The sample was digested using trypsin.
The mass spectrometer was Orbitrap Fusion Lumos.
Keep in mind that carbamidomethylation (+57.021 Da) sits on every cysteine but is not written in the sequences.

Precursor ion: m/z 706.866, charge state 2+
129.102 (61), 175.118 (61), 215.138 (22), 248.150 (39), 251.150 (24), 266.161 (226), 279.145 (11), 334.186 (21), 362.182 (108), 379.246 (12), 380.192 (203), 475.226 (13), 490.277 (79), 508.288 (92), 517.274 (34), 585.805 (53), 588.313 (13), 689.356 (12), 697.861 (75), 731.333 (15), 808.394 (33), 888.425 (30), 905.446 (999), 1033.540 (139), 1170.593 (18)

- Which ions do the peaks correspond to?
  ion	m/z
y8	905.446
int(HK)	266.161
b3	380.192
y9	1033.540
b3-H2O	362.182
b4	508.288
b4-H2O	490.277
p-H2O++	697.861
y1	175.118
y10++	585.805
y9++	517.274
y7	808.394
y8-NH3	888.425
int(IH)	251.150
a2	215.138
y10	1170.593
y4	475.226
y5	588.313
int(IHK)	379.246

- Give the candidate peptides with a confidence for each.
  EIHKPGYLANDR (0.99)

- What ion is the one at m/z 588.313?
  You are looking at y5 at m/z 588.313, which corresponds to the last 5 residues (LANDR), charge 1+.

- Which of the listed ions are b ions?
  b3 and b4.

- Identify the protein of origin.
  Radixin (RDX, P35241), residues 140 to 151.

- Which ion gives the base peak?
  m/z 905.446 is due to y8, that is, the last 8 residues (PGYLANDR), charge 1+.